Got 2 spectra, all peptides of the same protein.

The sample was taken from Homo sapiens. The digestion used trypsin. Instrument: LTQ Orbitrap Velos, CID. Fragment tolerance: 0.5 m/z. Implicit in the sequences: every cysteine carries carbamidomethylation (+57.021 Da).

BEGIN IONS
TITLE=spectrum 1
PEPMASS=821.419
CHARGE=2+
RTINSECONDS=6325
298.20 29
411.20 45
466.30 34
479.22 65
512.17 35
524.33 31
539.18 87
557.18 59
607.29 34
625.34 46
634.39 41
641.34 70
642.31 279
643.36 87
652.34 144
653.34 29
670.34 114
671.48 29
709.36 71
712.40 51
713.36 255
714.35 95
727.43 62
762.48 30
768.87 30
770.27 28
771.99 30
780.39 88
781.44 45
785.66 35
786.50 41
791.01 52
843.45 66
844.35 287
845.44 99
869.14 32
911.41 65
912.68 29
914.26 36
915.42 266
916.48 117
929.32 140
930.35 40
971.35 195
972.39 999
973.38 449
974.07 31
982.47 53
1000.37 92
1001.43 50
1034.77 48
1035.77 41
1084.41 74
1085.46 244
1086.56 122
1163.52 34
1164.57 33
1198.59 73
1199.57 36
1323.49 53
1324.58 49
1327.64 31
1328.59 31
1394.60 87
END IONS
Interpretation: AGSVELLGAMAYCAPK[Label:2H(4)]
Confidence: firm, 99%
Fragment assignments:
ion	m/z
y4	479.22
b6-H2O	539.18
b6	557.18
y5-NH3	625.34
y5	642.31
y5 isotope	643.36
b7-H2O	652.34
b7	670.34
b7 isotope	671.48
b8-H2O	709.36
y6	713.36
y6 isotope	714.35
b8	727.43
b9-H2O	780.39
b9-H2O isotope	781.44
y7	844.35
y7 isotope	845.44
b10-H2O	911.41
y8	915.42
y8 isotope	916.48
b10	929.32
b10 isotope	930.35
y9	972.39
y9 isotope	973.38
b11-H2O	982.47
b11	1000.37
b11 isotope	1001.43
y10	1085.46
y10 isotope	1086.56
b12	1163.52
y11	1198.59
y11 isotope	1199.57
b13	1323.49
b13 isotope	1324.58
y12	1327.64
y12 isotope	1328.59
b14	1394.60

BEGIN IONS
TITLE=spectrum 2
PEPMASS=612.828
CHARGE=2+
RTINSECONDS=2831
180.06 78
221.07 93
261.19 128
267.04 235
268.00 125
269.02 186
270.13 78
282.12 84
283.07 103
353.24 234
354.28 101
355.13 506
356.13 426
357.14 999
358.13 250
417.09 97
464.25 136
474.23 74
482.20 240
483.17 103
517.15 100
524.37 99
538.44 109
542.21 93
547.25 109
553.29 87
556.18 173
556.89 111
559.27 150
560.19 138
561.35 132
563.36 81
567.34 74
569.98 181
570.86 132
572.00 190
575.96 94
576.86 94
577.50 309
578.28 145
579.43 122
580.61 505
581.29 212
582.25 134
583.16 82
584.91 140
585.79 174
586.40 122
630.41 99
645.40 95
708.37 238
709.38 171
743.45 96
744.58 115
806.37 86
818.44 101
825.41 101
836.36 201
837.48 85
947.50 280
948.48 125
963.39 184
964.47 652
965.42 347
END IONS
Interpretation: LM[Oxidation]QQLLESDK[Label:2H(4)]
Confidence: firm, 99%
Fragment assignments:
ion	m/z
b2	261.19
y3	353.24
y6²⁺	355.13
y4	482.20
y4 isotope	483.17
b4	517.15
b5	630.41
y6	708.37
b6	743.45
y7-H2O	818.44
y7	836.36
y7 isotope	837.48
y8-NH3	947.50
y8-NH3 isotope	948.48
y8	964.47
y8 isotope	965.42

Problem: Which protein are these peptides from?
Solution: Stalled ribosome sensor GCN1 (GCN1, Q92616).